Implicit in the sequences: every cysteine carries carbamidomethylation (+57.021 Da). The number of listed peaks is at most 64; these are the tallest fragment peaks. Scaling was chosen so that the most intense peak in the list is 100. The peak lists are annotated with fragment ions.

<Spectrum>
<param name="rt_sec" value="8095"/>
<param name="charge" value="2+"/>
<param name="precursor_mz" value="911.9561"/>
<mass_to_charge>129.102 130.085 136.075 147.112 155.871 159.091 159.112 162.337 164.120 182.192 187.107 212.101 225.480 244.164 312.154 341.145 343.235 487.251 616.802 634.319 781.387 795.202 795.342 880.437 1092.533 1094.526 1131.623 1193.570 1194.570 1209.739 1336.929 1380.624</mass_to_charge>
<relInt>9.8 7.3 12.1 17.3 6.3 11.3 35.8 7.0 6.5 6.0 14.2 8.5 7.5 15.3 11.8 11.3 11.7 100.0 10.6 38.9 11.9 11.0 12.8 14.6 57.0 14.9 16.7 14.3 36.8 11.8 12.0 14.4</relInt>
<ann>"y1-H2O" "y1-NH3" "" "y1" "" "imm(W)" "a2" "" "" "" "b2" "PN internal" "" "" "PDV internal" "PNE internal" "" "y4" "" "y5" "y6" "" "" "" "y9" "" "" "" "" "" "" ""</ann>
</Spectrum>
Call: SVGSLWTPDVFFPNEK
Est. probability: 90%
PTMs: none | Calculated mass: 1821.8938 Da | Share of listed intensity explained: 58% | Cleavages seen: 6 of 15 | Measured neutral mass: 1821.898 Da

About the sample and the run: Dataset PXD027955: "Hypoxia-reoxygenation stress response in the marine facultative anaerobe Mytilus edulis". Material from Mytilus edulis was analysed. Sample conditions: material: digestive gland mitochondria; extract: phosphoprotein enrichment; treatment: normoxic control. Peptides were generated by digestion with trypsin. Tandem mass spectra were obtained on Q Exactive.